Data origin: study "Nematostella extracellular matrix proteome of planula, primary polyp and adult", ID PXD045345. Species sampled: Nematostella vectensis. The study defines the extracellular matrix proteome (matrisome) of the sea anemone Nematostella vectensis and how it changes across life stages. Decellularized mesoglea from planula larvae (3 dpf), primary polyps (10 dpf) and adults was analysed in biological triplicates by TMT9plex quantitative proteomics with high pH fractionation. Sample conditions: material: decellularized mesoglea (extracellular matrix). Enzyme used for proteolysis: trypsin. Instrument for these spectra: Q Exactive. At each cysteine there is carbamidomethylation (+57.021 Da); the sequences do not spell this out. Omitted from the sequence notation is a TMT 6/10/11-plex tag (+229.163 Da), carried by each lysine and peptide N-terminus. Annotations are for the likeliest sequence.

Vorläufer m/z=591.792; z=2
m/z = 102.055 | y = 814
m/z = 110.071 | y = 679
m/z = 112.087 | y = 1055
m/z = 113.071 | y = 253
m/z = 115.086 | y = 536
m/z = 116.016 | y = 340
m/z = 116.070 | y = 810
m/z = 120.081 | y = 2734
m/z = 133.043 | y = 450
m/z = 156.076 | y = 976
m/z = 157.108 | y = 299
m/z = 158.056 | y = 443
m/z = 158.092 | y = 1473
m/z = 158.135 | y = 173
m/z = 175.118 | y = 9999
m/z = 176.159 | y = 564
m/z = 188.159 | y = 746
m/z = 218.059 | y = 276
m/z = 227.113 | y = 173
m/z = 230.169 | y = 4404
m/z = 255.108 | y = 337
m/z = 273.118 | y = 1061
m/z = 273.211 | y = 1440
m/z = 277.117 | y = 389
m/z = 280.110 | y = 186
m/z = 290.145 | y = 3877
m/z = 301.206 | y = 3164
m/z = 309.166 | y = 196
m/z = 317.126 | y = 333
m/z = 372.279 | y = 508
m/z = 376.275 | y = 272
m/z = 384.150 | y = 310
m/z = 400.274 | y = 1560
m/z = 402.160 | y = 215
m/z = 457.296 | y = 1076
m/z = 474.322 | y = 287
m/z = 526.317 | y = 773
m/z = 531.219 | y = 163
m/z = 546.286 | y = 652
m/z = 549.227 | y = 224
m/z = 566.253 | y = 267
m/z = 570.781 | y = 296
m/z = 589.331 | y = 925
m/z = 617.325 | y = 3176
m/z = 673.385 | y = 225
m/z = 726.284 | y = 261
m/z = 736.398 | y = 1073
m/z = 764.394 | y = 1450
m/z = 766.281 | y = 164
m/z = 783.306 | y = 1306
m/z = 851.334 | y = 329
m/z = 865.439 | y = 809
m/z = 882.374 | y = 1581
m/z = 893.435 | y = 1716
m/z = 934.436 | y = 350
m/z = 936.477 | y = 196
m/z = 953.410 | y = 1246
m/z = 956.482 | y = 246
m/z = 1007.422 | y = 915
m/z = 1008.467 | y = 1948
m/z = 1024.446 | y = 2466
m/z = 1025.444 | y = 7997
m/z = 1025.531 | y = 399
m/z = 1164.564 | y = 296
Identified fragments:
175.118 → y1
230.169 → tag ion
290.145 → y2
617.325 → b4
301.206 → b1
120.081 → Imm-F
1008.467 → b7
893.435 → b6
882.374 → y7
400.274 → b2
158.092 → y1-NH3
764.394 → b5
273.211 → a1
783.306 → y6
457.296 → b3
736.398 → a5
273.118 → y2-NH3
112.087 → Imm-R-NH3
589.331 → a4
102.055 → Imm-E
865.439 → a6
372.279 → a2
133.043 → Imm-C(cam)
277.117 → FE internal
317.126 → VGC internal
157.108 → y1-H2O
218.059 → GC internal
566.253 → y4
726.284 → y5
549.227 → y4-NH3
402.160 → y3-NH3
766.281 → y6-NH3
Call: AVGCFEDR
Reliability: 0.99
Modifications: only the fixed ones
Explained intensity: 68%
Bond coverage: 7 of 7
Taxon: Nematostella vectensis
Neutral mass: 1181.569 Da